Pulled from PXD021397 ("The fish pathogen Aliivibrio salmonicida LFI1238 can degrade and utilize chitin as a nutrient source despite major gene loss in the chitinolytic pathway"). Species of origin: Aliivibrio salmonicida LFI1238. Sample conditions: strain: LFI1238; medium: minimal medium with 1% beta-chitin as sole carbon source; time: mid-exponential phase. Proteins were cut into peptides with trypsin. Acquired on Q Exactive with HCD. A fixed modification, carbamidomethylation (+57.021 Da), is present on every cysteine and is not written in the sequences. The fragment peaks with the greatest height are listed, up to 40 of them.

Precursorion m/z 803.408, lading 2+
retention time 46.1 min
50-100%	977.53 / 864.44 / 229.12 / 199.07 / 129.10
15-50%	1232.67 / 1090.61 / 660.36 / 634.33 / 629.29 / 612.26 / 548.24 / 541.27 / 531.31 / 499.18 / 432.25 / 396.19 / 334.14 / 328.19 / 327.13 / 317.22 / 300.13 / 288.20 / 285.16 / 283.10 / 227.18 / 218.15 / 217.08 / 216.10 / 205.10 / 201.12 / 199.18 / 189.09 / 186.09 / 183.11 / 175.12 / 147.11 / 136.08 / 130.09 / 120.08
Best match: DTQGNLIGFEVDVAK
Confidence: 99%
Mods: none | Formula: C70H112N18O25 | Calculated mass: 1604.8046 Da | Explained intensity: 69% | Protein match: Bacterial extracellular solute-binding protein (VSAL_II0445, B6ER69) | Location: 51-65 | Organism: Aliivibrio salmonicida | Stretches of unproven order: D1-T2, Q3-N5, I7-F9
Peak assignments: 120.08: Imm-F; 129.10: y1-H2O; 130.09: y1-NH3; 147.11: y1; 186.09: internal-QG; 189.09: a2; 199.07: b2-H2O; 199.18: internal-LI-CO; 201.12: y2-NH3; 205.10: internal-GF; 217.08: b2; 218.15: y2; 227.18: internal-LI; 229.12: internal-EV; 285.16: internal-GNL; 300.13: internal-QGN; 317.22: y3; 327.13: b3-H2O; 334.14: internal-GFE; 432.25: y4; 499.18: b5-NH3; 531.31: y5; 612.26: b6-NH3; 629.29: b6; 660.36: y6; 977.53: y9; 1090.61: y10